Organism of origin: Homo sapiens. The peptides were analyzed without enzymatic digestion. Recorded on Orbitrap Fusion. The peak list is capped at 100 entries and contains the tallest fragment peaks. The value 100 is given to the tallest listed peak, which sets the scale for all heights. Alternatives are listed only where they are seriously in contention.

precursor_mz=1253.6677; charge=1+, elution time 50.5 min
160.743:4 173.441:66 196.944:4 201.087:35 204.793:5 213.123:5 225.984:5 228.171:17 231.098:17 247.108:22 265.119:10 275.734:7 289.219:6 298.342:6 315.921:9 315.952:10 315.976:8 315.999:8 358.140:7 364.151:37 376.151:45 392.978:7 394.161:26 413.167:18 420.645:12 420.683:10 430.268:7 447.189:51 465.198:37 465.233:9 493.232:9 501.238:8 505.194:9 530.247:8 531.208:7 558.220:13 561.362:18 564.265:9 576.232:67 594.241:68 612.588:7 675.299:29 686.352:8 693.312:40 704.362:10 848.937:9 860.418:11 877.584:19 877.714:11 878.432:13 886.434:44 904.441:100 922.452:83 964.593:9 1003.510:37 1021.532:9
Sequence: AEYTEVKTVTI
Est. probability: 99%
Modifications: none
Elemental formula: C56H92N12O20
Mass error: +4.3 ppm
Bonds covered: 7 of 10
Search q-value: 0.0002
Order not shown by the fragments: A1-E2, K7-T8, T10-I11
Peak assignments: 201.087: b2, 228.171: int(VK), 231.098: int(TE), 247.108: int(YT-H2O), 265.119: int(YT), 364.151: b3, 376.151: int(EYT-H2O), 394.161: int(EYT), 430.268: int(KTVT), 465.198: b4, 493.232: int(YTEV), 561.362: y5, 576.232: b5-H2O, 594.241: b5, 675.299: b6-H2O, 693.312: b6, 904.441: b8-H2O, 922.452: b8, 1003.510: b9-H2O, 1021.532: b9